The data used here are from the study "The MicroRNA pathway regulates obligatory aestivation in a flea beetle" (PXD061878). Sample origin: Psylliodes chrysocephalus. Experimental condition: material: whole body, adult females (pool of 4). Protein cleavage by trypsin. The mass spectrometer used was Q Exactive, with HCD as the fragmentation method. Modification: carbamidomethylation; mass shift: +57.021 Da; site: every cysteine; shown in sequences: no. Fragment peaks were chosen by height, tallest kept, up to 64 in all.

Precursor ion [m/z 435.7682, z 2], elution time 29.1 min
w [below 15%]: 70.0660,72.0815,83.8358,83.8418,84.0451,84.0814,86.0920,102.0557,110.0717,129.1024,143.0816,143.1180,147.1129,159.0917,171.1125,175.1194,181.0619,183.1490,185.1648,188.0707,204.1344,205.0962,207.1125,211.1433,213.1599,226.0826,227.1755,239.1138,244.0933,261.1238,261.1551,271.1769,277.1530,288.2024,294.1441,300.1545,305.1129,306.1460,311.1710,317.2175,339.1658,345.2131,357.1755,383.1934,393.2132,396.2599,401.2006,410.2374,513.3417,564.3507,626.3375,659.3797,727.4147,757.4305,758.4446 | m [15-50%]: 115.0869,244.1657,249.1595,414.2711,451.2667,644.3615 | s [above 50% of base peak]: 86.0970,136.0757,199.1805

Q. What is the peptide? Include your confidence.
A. IIGIETPK 90%

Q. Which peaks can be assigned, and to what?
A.
ion	m/z
y1	147.1129
y2	244.1657
y3	345.2131
y6	644.3615
b2	227.1755
y1-H2O	129.1024
a2	199.1805
int. IG-CO	143.1180
int. IG	171.1125
int. GIE	300.1545
int. GIET	401.2006
imm. P	70.0660
imm. E-H2O	84.0451
imm. K-NH3	84.0814
imm. L/I	86.0970
imm. E	102.0557
Looks chimeric with: AAYIYIR (2+), giving b2 143.0816, y1 175.1194, y2 288.2024, b3 306.1460, y3 451.2667, y4 564.3507, y5 727.4147